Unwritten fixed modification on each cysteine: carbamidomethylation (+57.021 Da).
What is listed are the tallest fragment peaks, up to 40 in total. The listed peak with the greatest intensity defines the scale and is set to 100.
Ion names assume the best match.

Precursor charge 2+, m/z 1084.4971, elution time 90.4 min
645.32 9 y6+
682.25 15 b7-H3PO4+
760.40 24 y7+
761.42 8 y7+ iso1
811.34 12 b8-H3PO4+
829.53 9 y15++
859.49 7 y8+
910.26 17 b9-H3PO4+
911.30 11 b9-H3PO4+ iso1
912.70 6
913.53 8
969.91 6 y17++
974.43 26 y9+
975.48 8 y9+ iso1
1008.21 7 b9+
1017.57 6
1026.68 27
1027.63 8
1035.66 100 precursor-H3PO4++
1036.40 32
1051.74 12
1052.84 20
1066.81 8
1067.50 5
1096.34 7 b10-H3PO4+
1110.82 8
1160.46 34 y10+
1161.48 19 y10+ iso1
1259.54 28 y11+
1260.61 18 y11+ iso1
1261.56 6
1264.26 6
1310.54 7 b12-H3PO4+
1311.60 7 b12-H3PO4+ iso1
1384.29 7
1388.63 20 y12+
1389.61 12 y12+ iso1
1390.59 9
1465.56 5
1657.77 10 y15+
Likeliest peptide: DDLS(+79.97)PTAEVWDVDQGLISK, probability 99%
Chemical formula: C91H143N22O37P | Theoretical neutral mass: 2166.9722 Da | Precursor error: +3.4 ppm | Share of listed intensity explained: 71% | Bonds covered: 9 of 18 | Taxon: Mus musculus | Measured neutral mass: 2166.980 Da | Residues the ladder does not order: L3-S4, P5-A7, Q14-K19

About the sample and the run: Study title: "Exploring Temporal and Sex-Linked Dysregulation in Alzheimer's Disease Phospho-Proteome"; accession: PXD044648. The sample was taken from Mus musculus. Sample details: material: hippocampus; time: 9 months of age; extract: TiO2-enriched phosphopeptides. Cleavage enzyme: trypsin. Note that the data were acquired on LTQ Orbitrap Elite with CID fragmentation. Low-resolution MS/MS; allow 0.5 m/z on fragment masses.